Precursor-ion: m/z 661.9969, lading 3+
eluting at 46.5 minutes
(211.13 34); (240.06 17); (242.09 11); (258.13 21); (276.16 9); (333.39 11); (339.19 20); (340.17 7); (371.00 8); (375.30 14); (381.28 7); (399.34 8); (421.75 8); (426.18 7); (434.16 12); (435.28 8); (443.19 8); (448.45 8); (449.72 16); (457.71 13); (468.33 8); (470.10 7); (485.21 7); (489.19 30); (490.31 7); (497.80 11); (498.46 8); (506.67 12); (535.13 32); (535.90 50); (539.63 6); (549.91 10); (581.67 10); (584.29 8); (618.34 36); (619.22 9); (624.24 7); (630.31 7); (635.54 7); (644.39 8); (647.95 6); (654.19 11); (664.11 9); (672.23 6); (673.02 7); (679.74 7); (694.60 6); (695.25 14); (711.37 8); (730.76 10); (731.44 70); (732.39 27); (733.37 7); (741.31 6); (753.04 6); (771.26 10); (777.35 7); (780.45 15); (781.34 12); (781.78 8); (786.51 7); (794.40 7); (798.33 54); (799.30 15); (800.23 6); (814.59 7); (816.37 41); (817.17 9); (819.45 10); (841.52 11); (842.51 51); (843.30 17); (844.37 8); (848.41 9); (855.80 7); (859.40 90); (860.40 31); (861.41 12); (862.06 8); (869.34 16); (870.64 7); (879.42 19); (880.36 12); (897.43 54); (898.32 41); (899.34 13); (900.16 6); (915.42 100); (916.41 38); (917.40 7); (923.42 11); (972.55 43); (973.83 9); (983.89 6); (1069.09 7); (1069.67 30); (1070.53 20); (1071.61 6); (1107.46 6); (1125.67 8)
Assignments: 211.13 = b3²⁺ | 240.06 = b2-H2O | 258.13 = b2 | 276.16 = y2 | 375.30 = y3 | 489.19 = y4 | 490.31 = y4 M+1 | 497.80 = b9-H2O²⁺ | 506.67 = b9²⁺ | 535.13 = y9²⁺ or b4 | 618.34 = y5 | 619.22 = y5 M+1 | 654.19 = b5-H2O | 672.23 = b5 | 711.37 = b6-H2O | 731.44 = y6 | 732.39 = y6 M+1 | 798.33 = b7-H2O | 816.37 = b7 | 859.40 = y7 | 860.40 = y7 M+1 | 897.43 = b8-H2O | 915.42 = b8 | 916.41 = b8 M+1 | 972.55 = y8 | 1069.67 = y9 | 1070.53 = y9 M+1 | 1125.67 = b10
Sequence: EQYNHGSVPLQLENVEK (secure)
Modifications: none
Formula: C86H134N24O30
Cleavages seen: 12 of 16

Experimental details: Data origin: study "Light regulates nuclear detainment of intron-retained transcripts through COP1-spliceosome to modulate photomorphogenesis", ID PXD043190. The material is from Arabidopsis thaliana. Recorded for this sample: genotype: DCS6 overexpression (YFP tag); treatment: immunoprecipitation bait DCS6 (YFP tag). Protease for the digest: trypsin. Instrument: Orbitrap Fusion, HCD. MS2 resolution: low (0.5 m/z tolerance).